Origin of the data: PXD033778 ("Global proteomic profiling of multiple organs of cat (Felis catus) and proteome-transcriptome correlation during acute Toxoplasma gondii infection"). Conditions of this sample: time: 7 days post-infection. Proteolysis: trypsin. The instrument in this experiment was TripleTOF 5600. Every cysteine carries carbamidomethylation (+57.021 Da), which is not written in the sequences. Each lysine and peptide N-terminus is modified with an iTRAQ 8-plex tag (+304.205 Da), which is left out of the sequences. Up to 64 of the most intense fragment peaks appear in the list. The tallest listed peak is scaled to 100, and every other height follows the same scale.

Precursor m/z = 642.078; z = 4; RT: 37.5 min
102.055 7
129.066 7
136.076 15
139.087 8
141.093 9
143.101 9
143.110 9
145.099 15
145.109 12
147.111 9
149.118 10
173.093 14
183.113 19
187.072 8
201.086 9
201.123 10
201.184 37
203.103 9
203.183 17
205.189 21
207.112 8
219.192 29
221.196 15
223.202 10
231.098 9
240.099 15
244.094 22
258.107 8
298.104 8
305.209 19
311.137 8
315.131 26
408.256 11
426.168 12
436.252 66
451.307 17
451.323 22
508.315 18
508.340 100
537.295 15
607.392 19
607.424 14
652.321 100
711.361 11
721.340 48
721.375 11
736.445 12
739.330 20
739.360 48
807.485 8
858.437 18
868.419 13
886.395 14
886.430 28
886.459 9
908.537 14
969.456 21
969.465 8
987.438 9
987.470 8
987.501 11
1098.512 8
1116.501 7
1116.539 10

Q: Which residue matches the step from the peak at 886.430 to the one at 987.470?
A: Between the peaks lies a gap of 101.040, matching threonine (T), for which the residue mass is 101.048.

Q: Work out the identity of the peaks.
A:
mz,ion
652.321,b3
508.340,y2
436.252,b1
721.340,b4-H2O
739.360,b4
886.430,b5
315.131,int QAD
244.094,int DQ
451.323,y1
183.113,int VT-H2O
240.099,int EQ-H2O
537.295,b2
908.537,y6
173.093,int TA
868.419,b5-H2O
736.445,y4
408.256,a1
711.361,a4
201.123,int VT
231.098,int TE
201.086,int AE
203.103,int TE-CO
258.107,int EQ
187.072,int AD
807.485,y5
987.470,b6
969.465,b6-H2O
1098.512,b7-H2O
1116.501,b7
102.055,immonium E

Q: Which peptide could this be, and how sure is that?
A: MTDSFTEQADQVTAEVGK (very strong, 99%)

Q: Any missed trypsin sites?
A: No.

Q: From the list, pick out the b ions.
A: b1, b2, b3, b4, b5, b6 and b7.

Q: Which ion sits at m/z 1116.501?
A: The ion observed at m/z 1116.501 is b7. It represents the first 7 residues (MTDSFTE), charge 1+.

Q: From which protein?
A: Dihydropteridine reductase (QDPR, A0ABI7Z0V0), residues 54 to 71.